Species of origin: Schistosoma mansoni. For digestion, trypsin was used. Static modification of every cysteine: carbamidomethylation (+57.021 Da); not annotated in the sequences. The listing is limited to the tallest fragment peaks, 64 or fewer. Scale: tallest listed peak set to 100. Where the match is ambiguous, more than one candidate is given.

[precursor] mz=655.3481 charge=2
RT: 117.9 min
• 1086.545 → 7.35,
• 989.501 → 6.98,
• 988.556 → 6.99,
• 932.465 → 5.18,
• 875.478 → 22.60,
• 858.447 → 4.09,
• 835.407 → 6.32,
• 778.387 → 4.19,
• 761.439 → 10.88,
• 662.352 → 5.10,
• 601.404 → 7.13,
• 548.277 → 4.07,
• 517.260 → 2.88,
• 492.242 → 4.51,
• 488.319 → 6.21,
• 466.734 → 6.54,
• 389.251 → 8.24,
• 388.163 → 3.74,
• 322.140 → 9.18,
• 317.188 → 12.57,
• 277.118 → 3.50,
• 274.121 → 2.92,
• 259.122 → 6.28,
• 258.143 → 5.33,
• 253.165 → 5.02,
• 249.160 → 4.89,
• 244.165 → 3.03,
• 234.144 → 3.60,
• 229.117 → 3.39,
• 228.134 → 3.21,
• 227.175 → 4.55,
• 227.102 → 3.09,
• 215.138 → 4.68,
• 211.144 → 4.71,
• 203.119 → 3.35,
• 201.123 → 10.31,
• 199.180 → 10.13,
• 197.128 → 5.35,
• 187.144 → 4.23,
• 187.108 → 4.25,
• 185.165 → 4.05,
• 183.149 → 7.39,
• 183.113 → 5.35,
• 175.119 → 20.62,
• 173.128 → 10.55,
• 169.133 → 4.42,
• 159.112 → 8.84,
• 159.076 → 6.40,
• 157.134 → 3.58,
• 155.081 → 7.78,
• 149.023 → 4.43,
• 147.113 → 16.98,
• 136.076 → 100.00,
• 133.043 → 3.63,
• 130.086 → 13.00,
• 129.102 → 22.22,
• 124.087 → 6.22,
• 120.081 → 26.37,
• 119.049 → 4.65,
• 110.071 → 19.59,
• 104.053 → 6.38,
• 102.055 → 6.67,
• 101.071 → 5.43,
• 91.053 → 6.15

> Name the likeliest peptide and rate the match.
TGYLNCLVTLR (confident, 99%)

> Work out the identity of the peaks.
133.043: immonium C(cam)
136.076: immonium Y
159.076: b2
175.119: y1
322.140: b3
388.163: int(LNC)
389.251: y3
488.319: y4
601.404: y5
761.439: y6
858.447: y7-NH3
875.478: y7
988.556: y8

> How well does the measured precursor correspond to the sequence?
Against the calculated m/z of 655.3503, the error is -3.3 ppm.